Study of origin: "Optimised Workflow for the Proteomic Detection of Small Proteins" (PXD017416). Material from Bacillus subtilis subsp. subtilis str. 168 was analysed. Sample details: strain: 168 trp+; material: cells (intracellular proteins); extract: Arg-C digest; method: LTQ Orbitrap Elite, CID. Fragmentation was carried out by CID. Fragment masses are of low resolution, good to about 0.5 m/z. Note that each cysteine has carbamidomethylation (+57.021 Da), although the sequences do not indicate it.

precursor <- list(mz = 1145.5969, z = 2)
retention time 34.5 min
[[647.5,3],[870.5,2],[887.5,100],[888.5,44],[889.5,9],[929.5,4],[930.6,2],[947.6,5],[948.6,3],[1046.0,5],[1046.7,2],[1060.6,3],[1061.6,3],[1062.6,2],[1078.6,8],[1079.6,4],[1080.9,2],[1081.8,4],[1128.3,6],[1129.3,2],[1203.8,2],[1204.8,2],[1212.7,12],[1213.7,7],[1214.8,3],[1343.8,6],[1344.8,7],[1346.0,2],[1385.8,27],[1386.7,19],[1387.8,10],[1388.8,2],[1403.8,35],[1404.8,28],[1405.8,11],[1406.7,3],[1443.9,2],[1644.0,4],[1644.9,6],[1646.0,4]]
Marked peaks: 647.5 [b6], 870.5 [y8-NH3], 887.5 [y8], 888.5 [y8 isotope], 929.5 [b9-H2O], 947.6 [b9], 948.6 [b9 isotope], 1060.6 [b10-H2O], 1078.6 [b10], 1079.6 [b10 isotope], 1212.7 [y11], 1213.7 [y11 isotope], 1343.8 [y12], 1344.8 [y12 isotope], 1385.8 [b13-H2O], 1403.8 [b13], 1404.8 [b13 isotope], 1644.0 [y15]
Candidate: EAPIHVSNVMPLDPKTGEVTR
Certainty: high, 90%
Modifications: none
Elemental formula: C99H164N28O32S
Monoisotopic mass: 2289.1787 Da
Precursor mass error: +0.2 ppm
Intensity explained: 74%
Source protein: Large ribosomal subunit protein uL24 (rplX, P0CI78)
Species: Bacillus subtilis
Observed mass: 2289.179 Da
Specificity: one end was not made by the enzyme